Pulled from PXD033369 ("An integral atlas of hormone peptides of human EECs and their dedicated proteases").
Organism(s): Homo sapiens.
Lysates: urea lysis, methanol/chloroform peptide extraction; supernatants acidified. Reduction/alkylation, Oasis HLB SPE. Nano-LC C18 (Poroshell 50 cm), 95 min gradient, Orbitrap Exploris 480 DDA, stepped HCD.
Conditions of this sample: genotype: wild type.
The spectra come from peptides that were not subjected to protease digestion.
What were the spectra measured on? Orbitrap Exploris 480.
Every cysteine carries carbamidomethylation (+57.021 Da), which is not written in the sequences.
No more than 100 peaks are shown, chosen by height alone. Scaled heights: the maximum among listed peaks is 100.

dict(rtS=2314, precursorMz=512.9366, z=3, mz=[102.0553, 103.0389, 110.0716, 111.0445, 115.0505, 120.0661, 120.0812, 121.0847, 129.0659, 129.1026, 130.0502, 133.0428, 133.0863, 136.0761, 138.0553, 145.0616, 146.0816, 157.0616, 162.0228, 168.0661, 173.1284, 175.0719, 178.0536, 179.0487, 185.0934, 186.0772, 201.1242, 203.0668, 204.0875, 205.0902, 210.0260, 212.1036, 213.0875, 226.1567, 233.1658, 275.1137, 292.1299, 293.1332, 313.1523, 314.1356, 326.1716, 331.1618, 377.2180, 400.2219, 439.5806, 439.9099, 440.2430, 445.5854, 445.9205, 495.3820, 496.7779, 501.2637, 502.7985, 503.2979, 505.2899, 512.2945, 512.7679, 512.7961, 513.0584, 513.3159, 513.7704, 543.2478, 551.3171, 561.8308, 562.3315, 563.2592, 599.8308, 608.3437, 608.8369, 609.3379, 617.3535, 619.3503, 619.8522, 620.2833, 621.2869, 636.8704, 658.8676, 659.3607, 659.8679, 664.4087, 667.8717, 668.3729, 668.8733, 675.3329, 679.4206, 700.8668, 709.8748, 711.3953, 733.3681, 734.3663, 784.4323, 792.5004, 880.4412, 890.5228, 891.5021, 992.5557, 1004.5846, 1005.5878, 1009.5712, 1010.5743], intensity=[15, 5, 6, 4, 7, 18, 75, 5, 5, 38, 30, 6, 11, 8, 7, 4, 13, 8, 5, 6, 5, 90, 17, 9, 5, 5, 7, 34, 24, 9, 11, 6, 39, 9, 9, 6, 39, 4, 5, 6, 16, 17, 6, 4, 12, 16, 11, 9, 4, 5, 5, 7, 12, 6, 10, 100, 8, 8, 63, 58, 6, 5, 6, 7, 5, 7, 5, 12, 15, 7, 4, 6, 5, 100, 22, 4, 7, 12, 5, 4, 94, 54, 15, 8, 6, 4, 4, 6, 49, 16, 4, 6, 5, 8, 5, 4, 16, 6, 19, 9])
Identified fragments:
- y1, 120.0661
- y3, 331.1618
- y5, 543.2478
- y7, 784.4323
- y9, 1009.5712
- y9²⁺, 505.2899
- y10²⁺, 561.8308
- y11²⁺, 619.3503
- y12²⁺, 667.8717
- y12³⁺, 445.5854
- y13²⁺, 711.3953
- b2, 203.0668
- y1-H2O, 102.0553
- y3-H2O, 313.1523
- y3-NH3, 314.1356
- y9-NH3, 992.5557
- y9-NH3²⁺, 496.7779
- y12-H2O²⁺, 658.8676
- y12-NH3²⁺, 659.3607
- b13-NH3²⁺, 700.8668
- a2, 175.0719
- internal-PDL, 326.1716
- internal-PDLPKL, 664.4087
- internal-PKLKPD, 679.4206
- y12³⁺ 13C, 445.9205
- y10²⁺ 13C, 562.3315
- y11²⁺ 13C, 619.8522
- y12-NH3²⁺ 13C, 659.8679
- y12²⁺ 13C, 668.3729
- y12²⁺ 13C2, 668.8733
- y9 13C, 1010.5743
Rank 1: DSPDLPKLKPDPNT [very high]
PTMs: none; Formula: C67H109N17O24; Precursor error: +3.1 ppm; From protein: Albumin (ALB, P02769); Location: 132-145; Species: Bos taurus; Precursor neutral mass: 1535.788 Da; Stretches of unproven order: P6-K7, L8-K9, P10-D11, P12-N13